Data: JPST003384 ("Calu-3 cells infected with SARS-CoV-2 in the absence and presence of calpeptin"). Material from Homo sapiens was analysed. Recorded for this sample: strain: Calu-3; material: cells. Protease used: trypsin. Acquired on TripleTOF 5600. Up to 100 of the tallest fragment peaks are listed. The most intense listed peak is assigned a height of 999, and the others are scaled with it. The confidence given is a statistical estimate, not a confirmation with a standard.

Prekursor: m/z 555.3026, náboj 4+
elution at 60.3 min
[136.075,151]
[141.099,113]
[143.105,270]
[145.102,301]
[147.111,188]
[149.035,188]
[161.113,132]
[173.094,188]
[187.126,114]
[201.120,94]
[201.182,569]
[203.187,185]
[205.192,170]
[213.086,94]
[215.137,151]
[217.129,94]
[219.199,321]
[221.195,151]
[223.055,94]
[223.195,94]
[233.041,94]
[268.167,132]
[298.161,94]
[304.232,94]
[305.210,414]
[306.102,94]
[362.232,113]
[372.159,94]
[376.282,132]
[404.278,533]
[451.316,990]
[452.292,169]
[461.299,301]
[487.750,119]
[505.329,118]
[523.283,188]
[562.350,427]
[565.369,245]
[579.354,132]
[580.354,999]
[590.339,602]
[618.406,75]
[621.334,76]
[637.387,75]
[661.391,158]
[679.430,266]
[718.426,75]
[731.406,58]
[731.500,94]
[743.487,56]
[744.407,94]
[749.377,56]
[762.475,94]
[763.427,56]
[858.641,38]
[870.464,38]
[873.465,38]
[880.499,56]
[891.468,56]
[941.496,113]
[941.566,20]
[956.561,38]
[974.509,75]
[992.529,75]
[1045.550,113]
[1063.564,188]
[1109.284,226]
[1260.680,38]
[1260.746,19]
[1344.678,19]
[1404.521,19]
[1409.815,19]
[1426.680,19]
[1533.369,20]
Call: [iTRAQ8plex]-VGEATETALTC[Methylthio]LVEK[iTRAQ8plex]
Probability: 99%
Formula: C81[13C]14H164N22[15N]2O31S2 | Precursor mass error: -1.5 ppm | Intensity explained: 47% | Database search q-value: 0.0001 | Observed mass: 2217.181 Da | Stretches of unproven order: T5-E6, L9-T10
Fragment ions: 580.354 = y2, 451.316 = y1, 590.339 = b3, 404.278 = b1, 562.350 = a3, 305.210 = whole tag, 461.299 = b2, 679.430 = y3, 1063.564 = b8, 661.391 = b4, 215.137 = LT internal, 376.282 = a1, 941.496 = y5, 1045.550 = b8-18, 744.407 = b5-18, 974.509 = b7-18, 992.529 = b7, 891.468 = b6, 873.465 = b6-18, 1426.680 = b11